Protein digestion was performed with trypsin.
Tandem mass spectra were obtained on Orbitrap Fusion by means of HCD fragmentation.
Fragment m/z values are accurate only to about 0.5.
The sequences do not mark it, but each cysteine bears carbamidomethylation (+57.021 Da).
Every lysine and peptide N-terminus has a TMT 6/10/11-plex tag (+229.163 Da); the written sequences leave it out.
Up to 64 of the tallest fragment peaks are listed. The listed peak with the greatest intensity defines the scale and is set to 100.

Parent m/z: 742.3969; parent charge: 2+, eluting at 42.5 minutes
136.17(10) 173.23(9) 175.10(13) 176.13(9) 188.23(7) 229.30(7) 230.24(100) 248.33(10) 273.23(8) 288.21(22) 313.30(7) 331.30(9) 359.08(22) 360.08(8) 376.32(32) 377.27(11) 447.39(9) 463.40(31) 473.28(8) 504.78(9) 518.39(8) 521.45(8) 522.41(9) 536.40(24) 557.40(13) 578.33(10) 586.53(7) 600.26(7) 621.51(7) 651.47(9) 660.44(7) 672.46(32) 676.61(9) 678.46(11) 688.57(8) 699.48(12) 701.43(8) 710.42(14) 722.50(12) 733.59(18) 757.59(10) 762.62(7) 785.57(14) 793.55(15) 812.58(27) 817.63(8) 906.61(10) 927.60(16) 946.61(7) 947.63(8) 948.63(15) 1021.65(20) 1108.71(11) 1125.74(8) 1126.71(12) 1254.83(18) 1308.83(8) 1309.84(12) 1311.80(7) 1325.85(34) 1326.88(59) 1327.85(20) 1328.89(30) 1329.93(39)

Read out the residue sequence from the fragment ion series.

Taking the precursor at m/z 742.3969 with its charge of 2+, we get a neutral mass of 1482.779 Da.

Reading the y ions from the C-terminus, with water plus a proton (19.018) as the start:
y1 376.32: +357.30 = K(+229.16)
y2 536.40: +160.08 = C(+57.02)
y3 699.48: +163.08 = Y
y4 812.58: +113.10 = L/I
y5 927.60: +115.02 = D
Interval from the last y ion to the full peptide (MH+): 556.19 = an unread stretch

b ions in order from the N-terminus, measured from a proton (1.007):
b 557.40: +556.39 = an unread stretch
b 672.46: +115.06 = D
b 785.57: +113.11 = L/I
b 948.63: +163.06 = Y
b 1108.71: +160.08 = C(+57.02)
Last b ion to whole peptide (MH+, less water): 357.07 = K(+229.16)

The steps fix {556.39}DLYCK, where a mass stands for residues that they leave open. Read L as L or I.

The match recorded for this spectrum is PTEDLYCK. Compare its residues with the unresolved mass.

556.39 Da is [TMT6plex]-PTE, whose residues add up to 556.306.
Peptide mass: 1482.779 Da (calculated).

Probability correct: 98%
Fragment assignments:
376.32,y_1
536.40,y_2
699.48,y_3
812.58,y_4
927.60,y_5
557.40,b_3
672.46,b_4
785.57,b_5
948.63,b_6
1108.71,b_7
518.39,y_2-H2O
733.59,precursor-H2O^2
136.17,Y immonium
377.27,y_1+i